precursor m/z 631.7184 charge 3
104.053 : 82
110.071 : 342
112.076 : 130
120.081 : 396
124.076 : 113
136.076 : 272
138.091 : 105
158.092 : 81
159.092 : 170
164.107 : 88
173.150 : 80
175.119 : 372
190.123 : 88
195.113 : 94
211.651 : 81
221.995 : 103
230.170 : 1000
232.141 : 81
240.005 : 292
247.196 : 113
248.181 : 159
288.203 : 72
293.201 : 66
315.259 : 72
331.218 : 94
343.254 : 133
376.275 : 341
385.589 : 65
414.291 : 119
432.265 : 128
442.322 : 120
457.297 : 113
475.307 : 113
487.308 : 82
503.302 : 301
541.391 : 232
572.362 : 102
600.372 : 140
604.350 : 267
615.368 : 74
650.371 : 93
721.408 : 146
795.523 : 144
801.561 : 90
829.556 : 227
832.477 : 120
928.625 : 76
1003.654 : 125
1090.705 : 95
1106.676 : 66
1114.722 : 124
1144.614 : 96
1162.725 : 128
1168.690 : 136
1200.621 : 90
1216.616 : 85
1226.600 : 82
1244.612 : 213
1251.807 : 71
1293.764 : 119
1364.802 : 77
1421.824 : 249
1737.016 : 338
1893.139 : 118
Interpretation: [+229.1629]-LK[+229.1629]EVFSMAGVVVR 99%
PTMs: a TMT 6/10/11-plex tag on the N-terminus and a TMT 6/10/11-plex tag on K2; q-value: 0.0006; Protein's organism: Homo sapiens; Neutral mass: 1892.133 Da; Residues whose order the peaks leave open: K2-E3, F5-S6
Ions assigned:
104.053 : 82 <immonium M>
110.071 : 342 <n/a>
112.076 : 130 <n/a>
120.081 : 396 <immonium F>
124.076 : 113 <n/a>
136.076 : 272 <n/a>
138.091 : 105 <n/a>
158.092 : 81 <y1-NH3>
159.092 : 170 <n/a>
164.107 : 88 <n/a>
173.150 : 80 <n/a>
175.119 : 372 <y1>
190.123 : 88 <n/a>
195.113 : 94 <n/a>
211.651 : 81 <n/a>
221.995 : 103 <n/a>
230.170 : 1000 <whole tag>
232.141 : 81 <n/a>
240.005 : 292 <n/a>
247.196 : 113 <n/a>
248.181 : 159 <n/a>
288.203 : 72 <n/a>
293.201 : 66 <n/a>
315.259 : 72 <a1>
331.218 : 94 <n/a>
343.254 : 133 <b1>
376.275 : 341 <n/a>
385.589 : 65 <n/a>
414.291 : 119 <n/a>
432.265 : 128 <n/a>
442.322 : 120 <n/a>
457.297 : 113 <n/a>
475.307 : 113 <n/a>
487.308 : 82 <n/a>
503.302 : 301 <n/a>
541.391 : 232 <n/a>
572.362 : 102 <n/a>
600.372 : 140 <n/a>
604.350 : 267 <n/a>
615.368 : 74 <n/a>
650.371 : 93 <n/a>
721.408 : 146 <n/a>
795.523 : 144 <n/a>
801.561 : 90 <a3>
829.556 : 227 <b3>
832.477 : 120 <n/a>
928.625 : 76 <b4>
1003.654 : 125 <n/a>
1090.705 : 95 <n/a>
1106.676 : 66 <n/a>
1114.722 : 124 <n/a>
1144.614 : 96 <n/a>
1162.725 : 128 <b6>
1168.690 : 136 <n/a>
1200.621 : 90 <n/a>
1216.616 : 85 <n/a>
1226.600 : 82 <n/a>
1244.612 : 213 <n/a>
1251.807 : 71 <n/a>
1293.764 : 119 <b7>
1364.802 : 77 <b8>
1421.824 : 249 <b9>
1737.016 : 338 <n/a>
1893.139 : 118 <parent>

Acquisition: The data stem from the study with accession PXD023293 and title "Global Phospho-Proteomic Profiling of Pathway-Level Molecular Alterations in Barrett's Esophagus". Source organism: Homo sapiens. The sample: material: esophageal biopsy; multiplexed: Barrett's esophagus, paired adjacent normal and non-Barrett's control biopsies. Peptides were produced with trypsin as the protease. Tandem mass spectra were obtained on Q Exactive HF-X. Note that fragments of known charge are reported as if singly charged.